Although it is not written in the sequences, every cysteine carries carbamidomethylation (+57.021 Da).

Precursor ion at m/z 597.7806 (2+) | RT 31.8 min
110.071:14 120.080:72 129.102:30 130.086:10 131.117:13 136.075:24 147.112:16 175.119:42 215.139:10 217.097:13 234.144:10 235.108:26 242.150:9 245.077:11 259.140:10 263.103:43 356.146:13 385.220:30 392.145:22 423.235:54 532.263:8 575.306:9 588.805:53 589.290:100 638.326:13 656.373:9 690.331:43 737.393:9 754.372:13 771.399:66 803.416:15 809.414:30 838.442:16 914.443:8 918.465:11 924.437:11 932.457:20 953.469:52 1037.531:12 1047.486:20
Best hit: FDELTPEESK
Probability: 99%
Monoisotopic mass: 1193.5452 Da | Bond coverage: 6 of 9 | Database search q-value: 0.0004 | Measured neutral mass: 1193.547 Da | Order not shown by the fragments: T5-E8
Annotation: 147.112 = y1, 234.144 = y2, 690.331 = y6, 803.416 = y7, 932.457 = y8, 1047.486 = y9, 263.103 = b2, 392.145 = b3, 129.102 = y1-18, 130.086 = y1-17, 914.443 = y8-18, 235.108 = a2, 215.139 = internal LT, 245.077 = internal DE, 356.146 = internal PEE, 120.080 = imm F

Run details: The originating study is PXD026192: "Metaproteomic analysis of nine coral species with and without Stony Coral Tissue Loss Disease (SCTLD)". Sample details: organism: Meandrina meandrites; material: coral nubbin (tissue with skeleton). Enzyme used for proteolysis: trypsin. Instrument for these spectra: Orbitrap Fusion Lumos.